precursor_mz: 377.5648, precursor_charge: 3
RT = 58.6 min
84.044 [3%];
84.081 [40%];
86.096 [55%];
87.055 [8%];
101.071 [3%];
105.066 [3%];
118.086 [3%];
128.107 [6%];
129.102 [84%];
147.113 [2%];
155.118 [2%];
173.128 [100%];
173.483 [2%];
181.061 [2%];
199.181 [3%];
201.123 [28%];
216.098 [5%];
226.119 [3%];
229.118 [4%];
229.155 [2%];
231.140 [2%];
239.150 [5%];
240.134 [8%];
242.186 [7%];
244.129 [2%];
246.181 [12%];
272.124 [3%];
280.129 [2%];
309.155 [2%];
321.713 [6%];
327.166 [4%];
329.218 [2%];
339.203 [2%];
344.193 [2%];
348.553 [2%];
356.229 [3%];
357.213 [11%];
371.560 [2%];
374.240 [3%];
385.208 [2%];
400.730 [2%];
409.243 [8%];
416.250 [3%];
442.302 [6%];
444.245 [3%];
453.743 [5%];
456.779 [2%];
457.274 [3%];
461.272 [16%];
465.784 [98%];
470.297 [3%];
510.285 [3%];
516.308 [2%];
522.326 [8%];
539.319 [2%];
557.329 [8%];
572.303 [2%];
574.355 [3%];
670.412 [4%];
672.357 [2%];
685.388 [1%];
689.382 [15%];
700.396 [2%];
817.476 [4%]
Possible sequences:
1. SLLKDISQKV | very strong
Theoretical neutral mass: 1129.6707 Da
Bond coverage: 9 of 9
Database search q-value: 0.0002
Protein: Laminin subunit beta-1 (LAMB1, P07942)
Taxon: Homo sapiens
Neutral mass: 1129.673 Da
Residues the ladder does not order: none
Peak annotations: 84.044 Imm-Q-NH3; 84.081 Imm-K-NH3; 86.096 Imm-L/I; 101.071 Imm-Q; 118.086 y1; 173.128 a2; 201.123 b2; 216.098 SQ internal; 229.118 DI internal; 229.155 y2-NH3; 231.140 y4 2+; 242.186 LK internal; 244.129 KD internal; 246.181 y2; 344.193 SQK internal; 348.553 y9 3+; 356.229 y3-H2O; 357.213 y3-NH3; 371.560 parent-H2O 3+; 374.240 y3; 400.730 y7-NH3 2+; 409.243 y7 2+; 442.302 b4; 444.245 y4-NH3; 456.779 y8-H2O 2+; 457.274 y8-NH3 2+; 461.272 y4; 465.784 y8 2+; 470.297 LLKD internal; 522.326 y9 2+; 539.319 b5-H2O; 557.329 b5; 574.355 y5; 670.412 b6; 672.357 y6-NH3; 689.382 y6; 817.476 y7

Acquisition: Species sampled: Homo sapiens. Sample details: run type: fraction series; strain: SK-N-MC expressing HLA-A*02:01; material: cells; health: Ewing sarcoma; treatment: interferon gamma; dose: 100 IU/mL; time: 24 h; extract: HLA class I peptides (bb7.2 immunoprecipitation); fraction: 3. The peptides were not produced by a protease digestion step. Tandem mass spectra were obtained on Orbitrap Fusion by means of HCD fragmentation.